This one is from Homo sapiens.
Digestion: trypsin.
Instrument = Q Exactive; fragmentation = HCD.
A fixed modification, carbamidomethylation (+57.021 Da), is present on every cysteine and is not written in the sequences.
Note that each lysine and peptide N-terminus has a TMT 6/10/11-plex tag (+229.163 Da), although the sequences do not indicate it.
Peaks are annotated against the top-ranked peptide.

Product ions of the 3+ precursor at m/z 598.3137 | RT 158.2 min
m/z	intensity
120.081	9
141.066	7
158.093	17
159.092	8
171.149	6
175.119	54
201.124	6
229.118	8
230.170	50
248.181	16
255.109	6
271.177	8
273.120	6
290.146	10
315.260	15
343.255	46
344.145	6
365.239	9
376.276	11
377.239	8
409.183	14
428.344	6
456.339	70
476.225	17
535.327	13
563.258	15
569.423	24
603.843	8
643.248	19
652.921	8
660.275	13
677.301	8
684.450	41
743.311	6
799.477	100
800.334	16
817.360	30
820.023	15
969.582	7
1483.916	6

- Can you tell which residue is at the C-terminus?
  Arginine, written R.

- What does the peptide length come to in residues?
  13 amino acid residues.

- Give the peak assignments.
  - 158.093: y1-17
- 159.092: W immonium
- 175.119: y1
- 201.124: int(LD-28)
- 229.118: int(LD)
- 230.170: intact tag
- 273.120: y2-17
- 290.146: y2
- 315.260: a1
- 343.255: b1
- 344.145: int(LDD)
- 428.344: a2
- 456.339: b2
- 476.225: y3
- 563.258: y4
- 569.423: b3
- 660.275: y5-17
- 677.301: y5
- 684.450: b4
- 799.477: b5
- 817.360: y7-64
- 969.582: b7

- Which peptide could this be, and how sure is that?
  LLLDDLGM[Oxidation]NSWDR - probable